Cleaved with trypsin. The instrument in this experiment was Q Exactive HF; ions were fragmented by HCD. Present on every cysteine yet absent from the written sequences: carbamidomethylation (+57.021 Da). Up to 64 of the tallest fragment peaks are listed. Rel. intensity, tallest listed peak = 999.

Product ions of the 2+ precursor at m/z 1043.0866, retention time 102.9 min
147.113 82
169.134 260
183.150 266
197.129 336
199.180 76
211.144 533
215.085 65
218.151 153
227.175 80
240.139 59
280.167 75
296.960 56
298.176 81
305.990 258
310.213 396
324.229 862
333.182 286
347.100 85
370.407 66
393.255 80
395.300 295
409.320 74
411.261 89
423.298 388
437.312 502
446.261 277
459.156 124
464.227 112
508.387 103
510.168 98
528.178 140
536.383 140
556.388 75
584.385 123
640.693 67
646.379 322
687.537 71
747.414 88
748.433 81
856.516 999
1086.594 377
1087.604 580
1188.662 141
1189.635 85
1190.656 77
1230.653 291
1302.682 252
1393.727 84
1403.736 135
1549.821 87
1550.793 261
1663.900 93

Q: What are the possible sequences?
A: VPLLLFTADCVPISIIDAK
Estimated confidence: 99%

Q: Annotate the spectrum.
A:
mz,ion
147.11,y1
169.13,a2
197.13,b2
218.15,y2
280.17,int PIS-H2O
298.18,int PIS
310.21,b3
324.23,int PLL
333.18,y3
347.10,int ADC
395.30,a4
411.26,int PISI
423.30,b4
437.31,int PLLL
446.26,y4
508.39,a5
536.38,b5
584.39,int PLLLF
646.38,y6
856.52,y8
1230.65,y11

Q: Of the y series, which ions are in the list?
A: y1, y2, y3, y4, y6, y8 and y11.

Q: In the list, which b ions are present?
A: b2, b3, b4 and b5.

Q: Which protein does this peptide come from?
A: Purine nucleoside phosphorylase (CD630_26390, Q182X4), residues 100 to 118.